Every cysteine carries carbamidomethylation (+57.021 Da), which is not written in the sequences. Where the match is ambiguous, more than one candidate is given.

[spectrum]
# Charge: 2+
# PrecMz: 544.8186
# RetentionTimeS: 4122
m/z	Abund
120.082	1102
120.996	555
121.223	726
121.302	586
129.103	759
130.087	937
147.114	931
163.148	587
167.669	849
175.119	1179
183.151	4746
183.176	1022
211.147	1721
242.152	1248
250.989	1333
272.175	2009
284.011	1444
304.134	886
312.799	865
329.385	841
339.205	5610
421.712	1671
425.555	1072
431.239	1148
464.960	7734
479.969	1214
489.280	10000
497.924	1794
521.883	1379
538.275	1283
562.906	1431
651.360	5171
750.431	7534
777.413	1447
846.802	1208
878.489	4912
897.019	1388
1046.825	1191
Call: PLQVLEHPR
How sure: high
PTMs: none | Matched intensity: 45% | Cleavages seen: 6 of 8 | Protein match: Endoplasmic reticulum aminopeptidase 1 (ERAP1, Q9NZ08) | Position in protein: 119-127 | Residues the ladder does not order: P1-L2, E6-H7
Peak identities: 750.43 -> y6 | 339.21 -> b3 | 651.36 -> y5 | 878.49 -> y7 | 183.15 -> a2 | 272.18 -> y2 | 211.15 -> b2 | 538.28 -> y4 | 242.15 -> int(LQ) | 175.12 -> y1 | 431.24 -> y7-NH3 2+

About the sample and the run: Biological source: Homo sapiens. The spectra were recorded with HCD fragmentation.